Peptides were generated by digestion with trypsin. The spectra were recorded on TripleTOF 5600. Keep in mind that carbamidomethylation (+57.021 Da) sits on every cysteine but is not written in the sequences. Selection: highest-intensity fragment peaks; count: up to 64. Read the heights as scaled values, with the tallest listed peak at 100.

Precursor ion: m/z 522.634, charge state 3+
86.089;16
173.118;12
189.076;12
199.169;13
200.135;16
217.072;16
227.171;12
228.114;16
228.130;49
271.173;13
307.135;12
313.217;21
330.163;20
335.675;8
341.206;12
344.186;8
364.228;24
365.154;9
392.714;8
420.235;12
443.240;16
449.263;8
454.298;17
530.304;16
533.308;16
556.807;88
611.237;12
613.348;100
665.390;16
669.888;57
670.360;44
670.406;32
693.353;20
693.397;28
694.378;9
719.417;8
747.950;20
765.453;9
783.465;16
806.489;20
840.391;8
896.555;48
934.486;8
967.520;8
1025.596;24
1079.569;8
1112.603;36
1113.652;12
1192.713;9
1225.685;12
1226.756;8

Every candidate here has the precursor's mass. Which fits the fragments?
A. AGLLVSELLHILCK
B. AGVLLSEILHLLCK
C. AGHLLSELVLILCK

B. How many b and y ions match? 11 for A, 14 for B and 4 for C.

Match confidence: 0.99
Marked peaks:
a3	200.135
b3	228.130
internal LSE	330.163
y3	420.235
b5	454.298
y4	533.308
y9^2	556.807
y10^2	613.348
y11^2	669.888
y5	670.360
y12^2	719.417
y13^2	747.950
b8-H2O	765.453
b8	783.465
b9	896.555
y8	1025.596
y9	1112.603
y10	1225.685